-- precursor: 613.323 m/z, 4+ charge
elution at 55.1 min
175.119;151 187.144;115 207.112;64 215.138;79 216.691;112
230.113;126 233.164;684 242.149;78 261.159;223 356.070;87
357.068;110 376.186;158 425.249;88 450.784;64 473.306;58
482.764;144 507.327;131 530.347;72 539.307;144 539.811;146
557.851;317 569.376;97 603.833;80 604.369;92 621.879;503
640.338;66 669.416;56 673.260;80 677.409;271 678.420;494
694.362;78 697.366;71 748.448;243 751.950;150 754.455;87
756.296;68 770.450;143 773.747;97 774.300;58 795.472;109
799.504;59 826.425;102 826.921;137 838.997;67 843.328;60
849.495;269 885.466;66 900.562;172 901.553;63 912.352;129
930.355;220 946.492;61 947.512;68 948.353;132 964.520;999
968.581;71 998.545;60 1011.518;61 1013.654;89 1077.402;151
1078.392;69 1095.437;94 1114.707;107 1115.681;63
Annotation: y4 = 473.306, y7 +GRL = 799.504, y8 +T = 900.562, y8^2 = 450.784, y9 +L = 1013.654, y9^2 = 507.327, y10 +T = 1114.707, y10^2 = 557.851, y11^2 +Q = 621.879, y12^2 +L = 678.420, y13^2 +F = 751.950, y14^2 +S = 795.472, y15^2 +S = 838.997, y21^3 = 773.747, b6 = 673.260, b7 +T = 774.300, b10 +SSF = 1095.437, y12-H2O^2 = 669.416, b7-H2O = 756.296, b8-H2O = 843.328, b9-H2O = 930.355
ID: MSSHTETSSFLQTLTGRLPTKK, probability 99%
Calculated monoisotopic mass: 2449.2635 Da | Bond coverage: 12 of 21 | Taxon: Mus musculus

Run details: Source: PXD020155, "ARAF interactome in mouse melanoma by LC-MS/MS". The sample was taken from Mus musculus. NP40 lysis; anti-ARAF immunoprecipitation with protein-A magnetic beads; on-bead trypsin/LysC digestion; C18 StageTip desalting; nanoLC on a 50 cm C18 column; Q Exactive HF-X, data-dependent top-20 HCD, label-free. Conditions of this sample: strain: NRAS-mutated mouse melanoma cells; material: cultured melanoma cells; medium: HAM F-12 with 10% fetal bovine serum; extract: anti-ARAF immunoprecipitation, on-bead tryptic digest. The enzyme used for digestion was trypsin. Spectra were acquired by HCD fragmentation; the instrument was Q Exactive HF-X.